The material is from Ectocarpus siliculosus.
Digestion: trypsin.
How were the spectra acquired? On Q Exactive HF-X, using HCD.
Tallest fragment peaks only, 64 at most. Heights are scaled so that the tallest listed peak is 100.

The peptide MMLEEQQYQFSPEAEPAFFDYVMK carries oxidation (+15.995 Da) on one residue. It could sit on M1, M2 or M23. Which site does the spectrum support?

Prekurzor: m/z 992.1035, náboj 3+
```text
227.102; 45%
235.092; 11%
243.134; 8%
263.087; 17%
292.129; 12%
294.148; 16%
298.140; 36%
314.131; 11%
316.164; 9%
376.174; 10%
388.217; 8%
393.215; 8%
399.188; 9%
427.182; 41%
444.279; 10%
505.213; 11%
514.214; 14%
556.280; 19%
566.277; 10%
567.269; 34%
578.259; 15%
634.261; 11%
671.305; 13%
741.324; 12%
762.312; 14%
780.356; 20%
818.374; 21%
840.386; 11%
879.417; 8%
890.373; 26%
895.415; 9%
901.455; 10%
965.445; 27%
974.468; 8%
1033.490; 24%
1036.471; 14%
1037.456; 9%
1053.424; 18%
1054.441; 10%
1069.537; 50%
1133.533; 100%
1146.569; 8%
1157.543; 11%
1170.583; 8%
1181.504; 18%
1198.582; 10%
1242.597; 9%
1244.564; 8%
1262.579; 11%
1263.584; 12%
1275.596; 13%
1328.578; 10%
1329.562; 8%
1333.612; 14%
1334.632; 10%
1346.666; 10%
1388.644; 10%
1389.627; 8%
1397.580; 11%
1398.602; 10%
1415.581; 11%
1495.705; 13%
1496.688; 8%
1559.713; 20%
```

The site of modification is M23; the peptide is MMLEEQQYQFSPEAEPAFFDYVM[Oxidation]K. A fit to y_9++ at 567.269, y_7 at 965.445 and y_9 at 1133.533 is obtained with M23 and not with M2. The assignment to M23 agrees with y_9++ at 567.269, y_7 at 965.445 and y_9 at 1133.533, while the assignment to M1 does not.

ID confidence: 0.99
Fragment annotation:
1133.533: y_9
1069.537: y_9-CH4SO
227.102: internal-PE
427.182: internal-PEAE
298.140: internal-PEA
567.269: y_9++
965.445: y_7
890.373: b_7
818.374: y_6
1559.713: y_13
780.356: y_13++
556.280: y_4
1053.424: b_8
1181.504: b_9
263.087: b_2
294.148: y_2
578.259: internal-PAFFD
762.312: b_6
1333.612: y_11
1036.471: y_8
671.305: y_5
1495.705: y_13-CH4SO
1263.584: y_10 iso1
292.129: internal-QY
741.324: internal-PAFFDY
1262.579: y_10
505.213: b_4
1397.580: b_11-H2O
235.092: a_2
634.261: b_5
1415.581: b_11
1328.578: b_10
376.174: b_3
1198.582: y_10-CH4SO
316.164: internal-PAF
1244.564: y_10-H2O
243.134: internal-LE
393.215: y_3